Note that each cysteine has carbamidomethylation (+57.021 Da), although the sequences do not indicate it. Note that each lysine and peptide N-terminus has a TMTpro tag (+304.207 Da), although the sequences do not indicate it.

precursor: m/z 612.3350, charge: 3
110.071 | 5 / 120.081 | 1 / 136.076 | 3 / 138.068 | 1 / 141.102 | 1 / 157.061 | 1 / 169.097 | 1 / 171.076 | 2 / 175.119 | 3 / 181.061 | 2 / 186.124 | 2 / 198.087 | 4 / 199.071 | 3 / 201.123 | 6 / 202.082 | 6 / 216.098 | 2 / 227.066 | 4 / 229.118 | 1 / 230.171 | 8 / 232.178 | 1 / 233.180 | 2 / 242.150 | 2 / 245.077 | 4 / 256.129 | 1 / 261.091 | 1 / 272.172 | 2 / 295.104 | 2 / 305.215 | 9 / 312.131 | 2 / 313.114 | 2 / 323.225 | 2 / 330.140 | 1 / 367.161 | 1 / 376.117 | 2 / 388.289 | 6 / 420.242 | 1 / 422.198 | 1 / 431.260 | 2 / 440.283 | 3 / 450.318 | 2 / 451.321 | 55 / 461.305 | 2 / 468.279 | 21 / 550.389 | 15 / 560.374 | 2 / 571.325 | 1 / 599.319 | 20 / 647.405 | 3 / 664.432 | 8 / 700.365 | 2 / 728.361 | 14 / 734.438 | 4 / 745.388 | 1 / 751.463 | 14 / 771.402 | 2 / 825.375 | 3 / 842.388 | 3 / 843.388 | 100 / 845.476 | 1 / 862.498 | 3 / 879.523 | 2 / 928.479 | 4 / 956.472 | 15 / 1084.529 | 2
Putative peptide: YMEDIQSNVK
Reliability: 99%
Calculated mass: 1833.9792 Da
Error: +2.2 ppm
Intensity explained: 83%
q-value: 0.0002
Protein match: Centrosomal protein of 135 kDa (CEP135, Q66GS9)
Position in protein: 518-527
Organism: Homo sapiens
Neutral mass: 1833.983 Da
Assigned peaks: 136.076 imm(Y), 198.087 int QS-H2O, 201.123 int DI-CO, 202.082 int SN, 216.098 int QS, 227.066 int ED-H2O, 229.118 int DI, 242.150 int IQ, 245.077 int ED, 261.091 int ME, 305.215 intact tag, 312.131 int QSN-H2O, 330.140 int QSN, 376.117 int MED, 431.260 y5-H2O^2, 440.283 a1, 451.321 y1, 468.279 b1, 550.389 y2, 571.325 a2, 599.319 b2, 647.405 y3-NH3, 664.432 y3, 700.365 a3, 728.361 b3, 734.438 y4-NH3, 751.463 y4, 825.375 b4-H2O, 843.388 b4, 862.498 y5-NH3, 879.523 y5, 928.479 a5, 956.472 b5, 1084.529 b6

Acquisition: Sample source (organism): Homo sapiens. Sample conditions: material: cells. Cleaved with trypsin. Fragmentation technique: HCD.